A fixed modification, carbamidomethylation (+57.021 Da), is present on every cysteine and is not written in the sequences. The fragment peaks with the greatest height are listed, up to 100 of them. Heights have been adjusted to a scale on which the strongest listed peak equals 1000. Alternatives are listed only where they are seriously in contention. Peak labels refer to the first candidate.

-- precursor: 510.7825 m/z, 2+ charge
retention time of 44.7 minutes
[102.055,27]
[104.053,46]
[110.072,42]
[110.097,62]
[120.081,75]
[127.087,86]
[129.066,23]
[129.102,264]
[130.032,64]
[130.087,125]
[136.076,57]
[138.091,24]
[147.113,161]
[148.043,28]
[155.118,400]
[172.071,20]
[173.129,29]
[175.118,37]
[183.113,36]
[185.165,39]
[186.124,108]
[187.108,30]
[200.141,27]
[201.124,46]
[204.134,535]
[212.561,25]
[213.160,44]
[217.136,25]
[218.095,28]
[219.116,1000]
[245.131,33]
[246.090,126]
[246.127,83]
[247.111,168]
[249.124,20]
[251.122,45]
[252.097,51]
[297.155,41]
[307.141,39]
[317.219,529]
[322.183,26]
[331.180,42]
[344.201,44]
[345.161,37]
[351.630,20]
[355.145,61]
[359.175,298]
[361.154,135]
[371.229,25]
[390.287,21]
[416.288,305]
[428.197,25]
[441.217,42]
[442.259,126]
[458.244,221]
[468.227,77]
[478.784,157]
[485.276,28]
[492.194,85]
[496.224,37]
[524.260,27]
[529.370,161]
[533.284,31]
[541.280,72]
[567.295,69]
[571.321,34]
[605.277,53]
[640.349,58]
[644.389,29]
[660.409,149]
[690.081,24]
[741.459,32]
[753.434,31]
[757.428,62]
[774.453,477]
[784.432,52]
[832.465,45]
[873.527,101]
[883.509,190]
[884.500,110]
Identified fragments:
- y1 +K, 147.11
- y2 +G, 204.13
- y3 +L, 317.22
- y4 +V, 416.29
- y5 +L, 529.37
- y6 +M, 660.41
- y7 +N, 774.45
- y8 +V, 873.53
- b2 +M[+15.9949]V, 247.11
- b3 +N, 361.15
- b4 +M, 492.19
- b5 +L, 605.28
- y1-H2O, 129.10
- y1-NH3, 130.09
- y2-H2O, 186.12
- y2-NH3, 187.11
- y7-NH3, 757.43
- b2-CH4SO, 183.11
- b3-CH4SO, 297.16
- b4-CH4SO, 428.20
- b5-CH4SO, 541.28
- b6-CH4SO, 640.35
- b7-CH4SO, 753.43
- a2, 219.12
- prec-CH4SO^2, 478.78
- LV-CO internal, 185.17
- LV internal, 213.16
- ML-CO internal, 217.14
- NM-CO internal, 218.10
- ML internal, 245.13
- NM internal, 246.09
- MLV internal, 344.20
- VNM internal, 345.16
- NML internal, 359.18
- VNML internal, 458.24
- imm(M), 104.05
Match: M[+15.9949]VNMLVLGK
Certainty: 0.99
Mods: oxidation on M1
Calculated mass: 1019.5508 Da
Matched intensity: 70%
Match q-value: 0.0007
Protein: Protein-arginine deiminase type-4 (PADI4, Q9UM07)
Residues: 586-594
Taxon: Homo sapiens
Precursor neutral mass: 1019.550 Da
Stretches of unproven order: none

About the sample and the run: The proteins were cleaved with trypsin. Instrument and fragmentation method: Q Exactive, HCD.